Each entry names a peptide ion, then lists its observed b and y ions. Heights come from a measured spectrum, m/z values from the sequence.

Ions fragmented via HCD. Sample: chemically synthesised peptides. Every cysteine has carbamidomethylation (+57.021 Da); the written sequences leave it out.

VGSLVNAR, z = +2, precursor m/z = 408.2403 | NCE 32
157.097	19	b2+
175.119	9	y1+
244.129	9	b3+
246.156	4	y2+
286.679	1	y5++
357.213	2	b4+
360.199	22	y3+
459.267	57	y4+
572.352	19	y5+
641.362	1	b7+
659.383	38	y6+
716.405	100	y7+

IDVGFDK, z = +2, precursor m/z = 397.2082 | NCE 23
147.113	26	y1+
229.118	44	b2+
262.140	6	y2+
385.208	5	b4+
409.208	5	y3+
466.230	34	y4+
565.298	75	y5+
680.325	100	y6+

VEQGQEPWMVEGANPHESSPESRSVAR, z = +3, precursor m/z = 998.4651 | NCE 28
175.119	25	y1+
229.118	100	b2+
357.177	70	b3+
414.198	43	b4+
538.278	30	y10++
542.257	42	b5+
671.299	63	b6+
675.390	31	y6+
719.855	54	y13++
776.877	37	y14++
812.395	30	y15++
840.906	71	y16++
905.427	69	y17++
954.432	19	b8+
954.962	64	y18++
1020.482	30	y19++
1226.569	22	y22++
1319.109	29	y24++

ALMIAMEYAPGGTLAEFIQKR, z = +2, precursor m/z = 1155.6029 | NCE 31
175.119	8	y1+
185.128	11	b2+
303.214	3	y2+
316.169	41	b3+
429.253	15	b4+
431.272	8	y3+
500.290	20	b5+
544.357	3	y4+
631.331	7	b6+
658.870	8	y12++
691.425	10	y5+
694.388	2	y13++
760.373	10	b7+
820.468	4	y6+
891.505	4	y7+
923.437	6	b8+
994.474	2	b9+
1004.589	2	y8+
1105.636	2	y9+
1162.658	4	y10+
1219.679	7	y11+
1316.732	100	y12+
1387.769	28	y13+
1550.833	18	y14+
1679.875	7	y15+
1810.916	4	y16+
1881.953	3	y17+

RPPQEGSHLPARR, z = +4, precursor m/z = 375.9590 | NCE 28
175.119	32	y1+
250.159	50	y4++
250.489	18	y6+++
254.161	78	b2+
298.507	25	y8+++
306.701	30	y5++
375.230	11	y6++
376.688	22	b7++
418.746	17	y7++
445.217	12	b8++
447.257	72	y8++
479.272	14	b4+
499.310	25	y4+
511.778	100	y9++
575.807	9	y10++
752.369	10	b7+

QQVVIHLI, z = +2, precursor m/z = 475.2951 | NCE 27
132.102	13	y1+
245.186	41	y2+
257.124	20	b2+
297.702	7	y5++
347.237	10	y6++
353.206	28	b6++
356.193	6	b3+
382.245	89	y3+
409.748	29	b7++
455.261	5	b4+
495.329	87	y4+
568.345	5	b5+
594.397	100	y5+
693.466	69	y6+
705.404	10	b6+
818.488	4	b7+

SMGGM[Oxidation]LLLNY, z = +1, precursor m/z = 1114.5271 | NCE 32
219.080	5	b2+
276.101	6	b3+
296.124	17	y2+
333.123	20	b4+
409.208	7	y3+
480.158	67	b5+
593.242	100	b6+
706.326	42	b7+
819.410	7	b8+
933.453	4	b9+

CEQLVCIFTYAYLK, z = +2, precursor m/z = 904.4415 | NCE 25
147.113	5	y1+
260.197	5	y2+
290.081	20	b2+
418.139	51	b3+
423.260	8	y3+
494.297	8	y4+
531.223	41	b4+
630.292	28	b5+
657.361	6	y5+
758.408	11	y6+
759.905	6	y12++
790.322	6	b6+
903.406	2	b7+
905.477	27	y7+
1018.561	17	y8+
1178.591	100	y9+
1277.660	58	y10+
1390.744	28	y11+
1518.802	12	y12+